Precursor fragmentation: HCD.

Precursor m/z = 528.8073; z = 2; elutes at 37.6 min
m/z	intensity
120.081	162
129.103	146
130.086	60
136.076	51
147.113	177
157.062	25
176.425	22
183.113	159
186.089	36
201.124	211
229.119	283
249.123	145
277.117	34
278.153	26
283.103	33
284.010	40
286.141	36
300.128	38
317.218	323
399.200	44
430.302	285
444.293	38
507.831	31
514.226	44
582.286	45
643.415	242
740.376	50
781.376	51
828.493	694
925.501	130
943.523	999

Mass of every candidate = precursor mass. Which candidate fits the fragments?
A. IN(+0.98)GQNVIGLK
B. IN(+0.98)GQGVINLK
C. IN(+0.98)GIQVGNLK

Choice A, IN(+0.98)GQNVIGLK. The number of matched b and y ions is 8 for A, 6 for B and 5 for C.

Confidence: 0.99
Peak assignments:
| m/z | ion |
|---|---|
| 147.113 | y1 +K |
| 317.218 | y3 +GL |
| 430.302 | y4 +I |
| 643.415 | y6 +NV |
| 828.493 | y8 +GQ |
| 943.523 | y9 +N(+0.98) |
| 229.119 | b2 +IN(+0.98) |
| 286.141 | b3 +G |
| 129.103 | y1-H2O |
| 130.086 | y1-NH3 |
| 201.124 | a2 |
| 186.089 | int. GQ |
| 399.200 | int. GQNV |